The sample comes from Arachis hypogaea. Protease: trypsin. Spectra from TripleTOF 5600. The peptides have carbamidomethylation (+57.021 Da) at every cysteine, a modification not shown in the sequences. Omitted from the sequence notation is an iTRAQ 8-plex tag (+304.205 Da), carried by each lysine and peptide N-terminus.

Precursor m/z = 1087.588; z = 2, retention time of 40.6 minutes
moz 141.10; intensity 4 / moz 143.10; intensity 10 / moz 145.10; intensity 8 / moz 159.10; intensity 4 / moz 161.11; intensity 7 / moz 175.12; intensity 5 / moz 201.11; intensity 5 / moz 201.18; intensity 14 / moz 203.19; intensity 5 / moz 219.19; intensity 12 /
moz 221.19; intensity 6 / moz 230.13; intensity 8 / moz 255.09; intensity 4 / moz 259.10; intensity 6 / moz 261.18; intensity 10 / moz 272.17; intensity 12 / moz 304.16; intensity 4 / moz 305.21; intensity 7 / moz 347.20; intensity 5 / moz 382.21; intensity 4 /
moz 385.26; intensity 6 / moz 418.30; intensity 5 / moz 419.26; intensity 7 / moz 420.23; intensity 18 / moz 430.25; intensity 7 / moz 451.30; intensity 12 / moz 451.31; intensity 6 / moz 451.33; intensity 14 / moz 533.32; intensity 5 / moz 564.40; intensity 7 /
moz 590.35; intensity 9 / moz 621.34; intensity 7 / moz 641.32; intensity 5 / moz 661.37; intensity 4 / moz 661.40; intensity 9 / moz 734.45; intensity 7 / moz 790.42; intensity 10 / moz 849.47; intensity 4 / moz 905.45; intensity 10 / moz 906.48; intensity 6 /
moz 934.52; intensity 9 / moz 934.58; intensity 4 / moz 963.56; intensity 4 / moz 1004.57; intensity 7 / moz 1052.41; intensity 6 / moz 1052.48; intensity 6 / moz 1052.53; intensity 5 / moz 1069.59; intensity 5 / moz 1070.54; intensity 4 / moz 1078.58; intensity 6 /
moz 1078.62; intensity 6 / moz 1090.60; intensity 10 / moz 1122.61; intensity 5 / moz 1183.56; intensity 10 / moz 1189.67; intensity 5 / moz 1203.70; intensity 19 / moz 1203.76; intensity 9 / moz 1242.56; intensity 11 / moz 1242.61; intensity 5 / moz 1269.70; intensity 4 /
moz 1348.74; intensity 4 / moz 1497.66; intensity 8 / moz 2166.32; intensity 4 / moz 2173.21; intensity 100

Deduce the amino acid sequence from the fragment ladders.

The precursor sits at m/z 1087.588 with charge 2+, so the neutral mass is 2173.161 Da.

y series read C-terminus first; origin at water plus a proton (19.018):
y1 451.31: +432.29 = K(+304.21)
y2 564.40: +113.09 = L/I
y(n) 934.58: +370.18 = unidentified residues
y(n) 1269.70: +335.12 = unidentified residues
From the final y ion to the whole peptide (MH+): 904.47 = unidentified residues

b fragments, read from the N-terminus, starting with one proton (1.007):
b1 420.23: +419.22 = D with the terminal +304.21
b2 533.32: +113.09 = L/I
b3 661.37: +128.05 = Q
b4 790.42: +129.05 = E
b5 905.45: +115.03 = D
b6 1052.53: +147.08 = F
b7 1183.56: +131.03 = M

Between the cleavages of b 1183.56 and y 934.58, by the precursor mass: 57.04 = G

So far the sequence reads DLQEDFMG[gap 370.18]LK, with masses in place of the unread parts. L is written for L/I.

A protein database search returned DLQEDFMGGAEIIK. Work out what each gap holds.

370.18 = GAEI (calculated 370.185)
Calculated mass 2173.155 Da; observed 2173.161 Da.

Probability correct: 0.99
Annotated peaks: 451.31 = y1+, 564.40 = y2+, 934.58 = y6+, 1269.70 = y9+, 420.23 = b1+, 533.32 = b2+, 661.37 = b3+, 790.42 = b4+, 905.45 = b5+, 1052.53 = b6+, 1183.56 = b7+, 1497.66 = b11+, 1078.58 = precursor-H2O++